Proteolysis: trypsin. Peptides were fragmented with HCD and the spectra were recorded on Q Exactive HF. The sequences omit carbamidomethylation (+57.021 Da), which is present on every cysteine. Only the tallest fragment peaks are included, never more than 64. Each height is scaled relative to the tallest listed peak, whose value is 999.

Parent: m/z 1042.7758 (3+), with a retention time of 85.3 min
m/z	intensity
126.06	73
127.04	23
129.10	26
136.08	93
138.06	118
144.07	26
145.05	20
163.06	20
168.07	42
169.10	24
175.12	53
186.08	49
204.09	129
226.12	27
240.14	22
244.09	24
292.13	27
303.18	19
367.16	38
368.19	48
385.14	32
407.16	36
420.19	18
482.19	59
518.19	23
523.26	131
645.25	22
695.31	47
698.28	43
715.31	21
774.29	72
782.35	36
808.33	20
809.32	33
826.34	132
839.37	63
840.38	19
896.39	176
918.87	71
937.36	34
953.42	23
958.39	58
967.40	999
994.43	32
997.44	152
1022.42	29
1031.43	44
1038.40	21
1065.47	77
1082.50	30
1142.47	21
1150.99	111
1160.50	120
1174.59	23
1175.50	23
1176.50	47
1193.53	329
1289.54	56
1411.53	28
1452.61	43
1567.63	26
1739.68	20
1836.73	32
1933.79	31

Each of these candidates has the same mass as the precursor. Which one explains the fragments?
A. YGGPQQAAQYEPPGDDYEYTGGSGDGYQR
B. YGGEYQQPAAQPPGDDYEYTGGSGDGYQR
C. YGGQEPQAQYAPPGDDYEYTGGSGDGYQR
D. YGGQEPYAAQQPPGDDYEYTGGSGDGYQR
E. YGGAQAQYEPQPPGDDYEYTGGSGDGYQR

B (YGGEYQQPAAQPPGDDYEYTGGSGDGYQR).

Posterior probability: 0.99
Ion assignments: imm(Y) at 136.08; int. PA at 169.10; y1 at 175.12; int. QP at 226.12; int. PAA at 240.14; int. GGE at 244.09; int. YQ at 292.13; y2 at 303.18; int. PPGD at 367.16; int. QPAA at 368.19; int. PGDD at 385.14; b4 at 407.16; y8^2 at 420.19; int. PPGDD at 482.19; y4 at 523.26; int. PPGDDY at 645.25; y6 at 695.31; b6 at 698.28; y7 at 782.35; b7-H2O at 808.33; b7-NH3 at 809.32; b7 at 826.34; y8 at 839.37; y9 at 896.39; y17^2 at 918.87; y18-H2O^2 at 958.39; y18^2 at 967.40; b9 at 994.43; y10 at 997.44; y19-H2O^2 at 1022.42; y19^2 at 1031.43; b10 at 1065.47; y22^2 at 1150.99; y11 at 1160.50; b11-NH3 at 1176.50; b11 at 1193.53; y12 at 1289.54; y13 at 1452.61; y14 at 1567.63; y16 at 1739.68; y17 at 1836.73; y18 at 1933.79